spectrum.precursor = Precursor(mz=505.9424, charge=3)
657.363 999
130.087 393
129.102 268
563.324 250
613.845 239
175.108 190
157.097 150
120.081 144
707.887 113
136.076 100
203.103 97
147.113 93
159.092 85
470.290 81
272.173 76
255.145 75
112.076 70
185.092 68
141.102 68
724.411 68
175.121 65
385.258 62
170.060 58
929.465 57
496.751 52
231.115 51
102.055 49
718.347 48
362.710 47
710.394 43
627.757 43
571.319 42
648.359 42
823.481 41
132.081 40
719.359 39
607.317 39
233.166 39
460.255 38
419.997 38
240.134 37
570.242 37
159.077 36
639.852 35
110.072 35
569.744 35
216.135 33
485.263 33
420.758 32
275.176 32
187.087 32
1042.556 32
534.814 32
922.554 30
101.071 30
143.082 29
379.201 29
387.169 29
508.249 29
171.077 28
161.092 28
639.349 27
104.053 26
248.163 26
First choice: TTSTGEVIRGEIPR [99%]
PTMs: none
Precursor mass error: +0.1 ppm
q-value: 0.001
From protein: PTS system, glucose-like IIBC component (CD630_30890, Q184S5)
Species: Clostridioides difficile
Precursor neutral mass: 1514.805 Da
Residues whose order the peaks leave open: I8-R9, G10-E11
Fragment assignments:
657.363 999 <y12++>
130.087 393 <?>
129.102 268 <?>
563.324 250 <y10++>
613.845 239 <y11++>
175.108 190 <a2+>
157.097 150 <?>
120.081 144 <?>
707.887 113 <y13++>
136.076 100 <?>
203.103 97 <b2+>
147.113 93 <?>
159.092 85 <?>
470.290 81 <y8++>
272.173 76 <y2+>
255.145 75 <y2-NH3+>
112.076 70 <?>
185.092 68 <b2-H2O+>
141.102 68 <?>
724.411 68 <?>
175.121 65 <y1+>
385.258 62 <y3+>
170.060 58 <?>
929.465 57 <?>
496.751 52 <?>
231.115 51 <?>
102.055 49 <Imm-E>
718.347 48 <?>
362.710 47 <?>
710.394 43 <y6-NH3+>
627.757 43 <?>
571.319 42 <y5+>
648.359 42 <y12-H2O++>
823.481 41 <y7-NH3+>
132.081 40 <?>
719.359 39 <?>
607.317 39 <?>
233.166 39 <?>
460.255 38 <?>
419.997 38 <?>
240.134 37 <?>
570.242 37 <?>
159.077 36 <internal TG>
639.852 35 <?>
110.072 35 <?>
569.744 35 <?>
216.135 33 <?>
485.263 33 <?>
420.758 32 <y7++>
275.176 32 <?>
187.087 32 <?>
1042.556 32 <?>
534.814 32 <y9++>
922.554 30 <y8-NH3+>
101.071 30 <?>
143.082 29 <?>
379.201 29 <?>
387.169 29 <?>
508.249 29 <?>
171.077 28 <?>
161.092 28 <?>
639.349 27 <?>
104.053 26 <?>
248.163 26 <?>

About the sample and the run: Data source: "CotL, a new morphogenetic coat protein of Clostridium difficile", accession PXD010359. Organism of origin: Clostridioides difficile 630. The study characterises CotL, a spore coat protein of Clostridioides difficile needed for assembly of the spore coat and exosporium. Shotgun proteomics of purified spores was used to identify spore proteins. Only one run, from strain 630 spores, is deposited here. Sample details: strain: 630; material: spores; extract: total spore proteins, urea 8 M. Digest: trypsin. Spectra were acquired by HCD fragmentation; the instrument was Q Exactive HF.